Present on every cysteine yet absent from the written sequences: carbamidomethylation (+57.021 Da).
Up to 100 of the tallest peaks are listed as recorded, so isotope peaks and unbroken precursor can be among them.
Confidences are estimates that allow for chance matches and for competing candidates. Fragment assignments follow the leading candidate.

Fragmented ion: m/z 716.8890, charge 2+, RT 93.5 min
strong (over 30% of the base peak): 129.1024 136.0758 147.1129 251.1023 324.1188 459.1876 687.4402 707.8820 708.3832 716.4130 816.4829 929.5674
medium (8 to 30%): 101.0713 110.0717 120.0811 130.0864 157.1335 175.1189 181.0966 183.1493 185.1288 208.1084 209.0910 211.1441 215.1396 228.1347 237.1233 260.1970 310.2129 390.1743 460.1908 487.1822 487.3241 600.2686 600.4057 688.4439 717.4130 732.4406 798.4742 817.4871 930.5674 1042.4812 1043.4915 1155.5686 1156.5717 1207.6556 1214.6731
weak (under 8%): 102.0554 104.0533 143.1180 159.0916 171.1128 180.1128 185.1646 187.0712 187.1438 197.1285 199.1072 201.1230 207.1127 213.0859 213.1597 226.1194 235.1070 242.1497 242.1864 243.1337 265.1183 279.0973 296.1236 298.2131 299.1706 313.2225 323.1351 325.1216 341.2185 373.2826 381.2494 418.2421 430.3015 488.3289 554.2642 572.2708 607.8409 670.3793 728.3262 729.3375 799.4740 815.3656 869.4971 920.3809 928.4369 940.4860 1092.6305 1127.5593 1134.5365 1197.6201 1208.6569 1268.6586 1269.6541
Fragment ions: a1 (101.0713) | imm. E (102.0554) | y1-H2O (129.1024) | y1-NH3 (130.0864) | imm. Y (136.0758) | int LG-CO (143.1180) | y1 (147.1129) | int LG (171.1128) | int SL (201.1230) | b2-H2O (208.1084) | b2-NH3 (209.0910) | int PD (213.0859) | int LE-CO (215.1396) | b2 (226.1194) | int LGG (228.1347) | y2-H2O (242.1864) | int LE (243.1337) | int DY-CO (251.1023) | y2 (260.1970) | int DY (279.0973) | b3-H2O (323.1351) | b3-NH3 (324.1188) | b3-NH3 M+1 (325.1216) | int LGGL (341.2185) | y3 (373.2826) | y4 (430.3015) | b4-NH3 (487.1822) | y5 (487.3241) | y5 M+1 (488.3289) | b5-NH3 (600.2686) | y6 (600.4057) | y7 (687.4402) | y7 M+1 (688.4439) | parent-H2O^2 (707.8820) | parent-H2O^2 M+1 (708.3832) | b6-H2O (728.3262) | y8-H2O (798.4742) | y8-H2O M+1 (799.4740) | y8 (816.4829) | y8 M+1 (817.4871) | b8-H2O (928.4369) | y9 (929.5674) | y9 M+1 (930.5674) | b10-H2O (1042.4812) | b10-H2O M+1 (1043.4915) | y10 (1092.6305) | b11-H2O (1155.5686) | b11-H2O M+1 (1156.5717) | y11 (1207.6556) | y11 M+1 (1208.6569) | b12-H2O (1268.6586) | b12-H2O M+1 (1269.6541)
Call: QPDYLESLGGLLK
Confidence: 99%
PTMs: none
Molecular formula: C65H105N15O21
Share of listed intensity explained: 63%
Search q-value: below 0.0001
Protein's organism: Myxococcus xanthus
Order not fixed by the main ion series: Q1-P2

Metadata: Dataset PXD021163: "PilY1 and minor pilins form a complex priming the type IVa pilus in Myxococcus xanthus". Derived from Myxococcus xanthus DK 1622. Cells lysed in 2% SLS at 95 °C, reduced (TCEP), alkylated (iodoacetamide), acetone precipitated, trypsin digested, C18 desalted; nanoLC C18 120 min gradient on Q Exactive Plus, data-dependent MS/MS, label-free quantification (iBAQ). The digesting enzyme was trypsin.